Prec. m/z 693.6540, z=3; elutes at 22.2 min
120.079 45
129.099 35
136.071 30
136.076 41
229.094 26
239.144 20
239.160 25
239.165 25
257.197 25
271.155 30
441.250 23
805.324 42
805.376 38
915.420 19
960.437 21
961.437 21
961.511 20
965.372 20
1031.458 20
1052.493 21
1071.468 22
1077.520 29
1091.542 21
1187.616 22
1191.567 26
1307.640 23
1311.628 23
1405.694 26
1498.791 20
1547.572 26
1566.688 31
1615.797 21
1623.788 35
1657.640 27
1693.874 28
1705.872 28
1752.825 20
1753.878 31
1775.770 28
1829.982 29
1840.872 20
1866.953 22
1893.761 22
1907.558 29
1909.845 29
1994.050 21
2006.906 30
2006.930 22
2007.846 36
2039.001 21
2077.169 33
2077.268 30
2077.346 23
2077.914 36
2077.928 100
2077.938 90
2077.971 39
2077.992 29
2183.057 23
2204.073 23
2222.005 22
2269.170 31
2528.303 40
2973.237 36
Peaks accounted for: {"805.324": "y6", "961.437": "y8", "1191.567": "y10", "1566.688": "y13", "1752.825": "y15", "2007.846": "y18", "1893.761": "y17-NH3", "120.079": "imm(F)", "136.076": "imm(Y)"}
Best hit: APSADAPMFVMGVNHEKYD 90%
Chemical formula: C91H135N23O29S2 | Calculated mass: 2077.9237 Da | Error: +7.9 ppm | Matched intensity: 15% | Bonds covered: 6 of 18 | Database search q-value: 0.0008 | Precursor neutral mass: 2077.940 Da | Order not fixed by the main ion series: P2-A4, D5-A6, P7-F9, V10-M11, G12-V13, N14-D19

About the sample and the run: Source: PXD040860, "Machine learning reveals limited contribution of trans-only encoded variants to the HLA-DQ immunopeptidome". Biological source: Homo sapiens. Sample details: run type: fraction series; strain: IHW09075; material: HLA-homozygous B lymphoblastoid cells; medium: RPMI with 15% fetal bovine serum and sodium pyruvate; extract: HLA-DQ-bound peptides (SPVL3 antibody affinity eluate); fraction: RP-HPLC fraction 22. Take into account that no protease digestion was applied to these peptides. MS used: TripleTOF 5600.